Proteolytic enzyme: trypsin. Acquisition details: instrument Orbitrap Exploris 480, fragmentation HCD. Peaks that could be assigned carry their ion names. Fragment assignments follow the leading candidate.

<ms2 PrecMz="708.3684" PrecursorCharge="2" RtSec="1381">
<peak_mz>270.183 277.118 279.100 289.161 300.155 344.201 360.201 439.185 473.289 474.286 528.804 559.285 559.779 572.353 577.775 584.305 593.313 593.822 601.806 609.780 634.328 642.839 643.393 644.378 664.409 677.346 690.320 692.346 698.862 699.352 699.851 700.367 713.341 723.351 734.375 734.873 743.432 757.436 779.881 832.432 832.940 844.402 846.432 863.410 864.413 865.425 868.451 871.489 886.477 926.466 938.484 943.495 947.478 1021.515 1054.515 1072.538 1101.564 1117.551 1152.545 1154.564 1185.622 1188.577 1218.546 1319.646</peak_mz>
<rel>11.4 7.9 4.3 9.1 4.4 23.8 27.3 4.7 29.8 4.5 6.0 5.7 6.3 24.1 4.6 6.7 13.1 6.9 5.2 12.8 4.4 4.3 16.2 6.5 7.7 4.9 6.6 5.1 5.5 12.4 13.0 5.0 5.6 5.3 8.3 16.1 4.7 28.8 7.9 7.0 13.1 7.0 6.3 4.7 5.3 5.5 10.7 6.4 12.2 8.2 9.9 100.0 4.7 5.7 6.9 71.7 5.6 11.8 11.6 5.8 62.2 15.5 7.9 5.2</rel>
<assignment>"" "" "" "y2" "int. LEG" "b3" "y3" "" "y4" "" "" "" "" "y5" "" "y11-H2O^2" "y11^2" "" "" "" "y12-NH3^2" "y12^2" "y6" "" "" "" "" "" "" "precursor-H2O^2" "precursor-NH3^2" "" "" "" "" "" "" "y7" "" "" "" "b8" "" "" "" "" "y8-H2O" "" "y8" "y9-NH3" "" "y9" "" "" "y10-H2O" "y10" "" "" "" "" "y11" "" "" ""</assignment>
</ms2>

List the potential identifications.
MVLEGENAVLANR
Chance of being right: 99%
Alternatives: none